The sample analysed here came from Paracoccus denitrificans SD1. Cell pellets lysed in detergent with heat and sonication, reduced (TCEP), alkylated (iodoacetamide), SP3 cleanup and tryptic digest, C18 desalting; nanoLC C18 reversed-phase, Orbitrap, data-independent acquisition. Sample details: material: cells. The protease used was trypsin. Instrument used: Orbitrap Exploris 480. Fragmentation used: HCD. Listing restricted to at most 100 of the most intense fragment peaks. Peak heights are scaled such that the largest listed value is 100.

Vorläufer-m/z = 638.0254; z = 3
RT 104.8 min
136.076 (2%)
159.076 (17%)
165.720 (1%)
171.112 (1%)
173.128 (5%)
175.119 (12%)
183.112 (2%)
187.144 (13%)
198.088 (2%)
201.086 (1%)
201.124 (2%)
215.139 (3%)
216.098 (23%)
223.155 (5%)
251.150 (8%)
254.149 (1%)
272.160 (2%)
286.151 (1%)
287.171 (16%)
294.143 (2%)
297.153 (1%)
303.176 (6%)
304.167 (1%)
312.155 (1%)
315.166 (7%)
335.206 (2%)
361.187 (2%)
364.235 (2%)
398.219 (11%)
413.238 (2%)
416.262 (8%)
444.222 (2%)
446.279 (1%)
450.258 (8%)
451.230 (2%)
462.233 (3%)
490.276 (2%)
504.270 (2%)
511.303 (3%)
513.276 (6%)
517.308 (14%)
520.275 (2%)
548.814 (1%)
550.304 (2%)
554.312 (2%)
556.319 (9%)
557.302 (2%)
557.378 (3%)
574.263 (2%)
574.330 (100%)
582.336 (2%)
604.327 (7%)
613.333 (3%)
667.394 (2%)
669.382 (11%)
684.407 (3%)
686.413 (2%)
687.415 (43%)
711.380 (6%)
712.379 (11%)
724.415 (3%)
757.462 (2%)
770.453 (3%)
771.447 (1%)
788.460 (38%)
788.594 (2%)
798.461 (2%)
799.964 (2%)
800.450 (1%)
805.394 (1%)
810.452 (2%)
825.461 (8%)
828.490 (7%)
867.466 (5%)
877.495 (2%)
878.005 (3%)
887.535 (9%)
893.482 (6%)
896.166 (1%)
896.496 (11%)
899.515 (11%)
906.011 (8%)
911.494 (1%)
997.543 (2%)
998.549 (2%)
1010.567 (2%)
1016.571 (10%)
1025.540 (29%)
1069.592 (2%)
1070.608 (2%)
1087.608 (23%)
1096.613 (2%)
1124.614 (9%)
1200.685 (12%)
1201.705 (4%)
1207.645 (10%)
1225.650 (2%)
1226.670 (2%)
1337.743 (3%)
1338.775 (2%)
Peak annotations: 175.12 y1, 303.18 y2, 416.26 y3, 517.31 y4, 574.33 y5, 687.42 y6, 788.46 y7, 887.54 y8, 1016.57 y9, 1087.61 y10, 1200.69 y11, 1337.74 y12, 669.38 y12 2+, 877.50 y16 2+, 906.01 y17 2+, 159.08 b2, 216.10 b3, 315.17 b4, 462.23 b5, 712.38 b7, 825.46 b8, 413.24 b8 2+, 896.50 b9, 1025.54 b10, 513.28 b10 2+, 1124.61 b11, 1225.65 b12, 613.33 b12 2+, 286.15 y2-NH3, 556.32 y5-H2O, 335.21 y6-H2O 2+, 770.45 y7-H2O, 1069.59 y10-H2O, 198.09 b3-H2O, 297.15 b4-H2O, 444.22 b5-H2O, 557.30 b6-H2O, 504.27 b10-H2O 2+, 1207.65 b12-H2O, 604.33 b12-H2O 2+, 287.17 a4, 997.54 a10, 1096.61 a11, 171.11 int(LG), 173.13 int(VT-CO), 183.11 int(VT-H2O), 187.14 int(TL-CO), 201.09 int(AE), 201.12 int(VT), 215.14 int(TL), 223.16 int(IH-CO), 251.15 int(IH), 254.15 int(TLG-H2O), 272.16 int(TLG), 304.17 int(GVF), 361.19 int(GGVF), 364.24 int(IHI), 398.22 int(FIH), 451.23 int(HIAE), 511.30 int(FIHI)
Putative peptide: TGGVFIHIAEVTLGTIQR
Reliability: 0.99
Formula: C86H142N24O25; Calculated monoisotopic mass: 1911.0578 Da; Precursor error: -1.8 ppm; Intensity explained: 84%; Protein match: Alanine--tRNA ligase (alaS, A1AZL6); Location: 526-543; Protein's organism: Paracoccus denitrificans; Observed mass: 1911.054 Da; Residues whose order the peaks leave open: none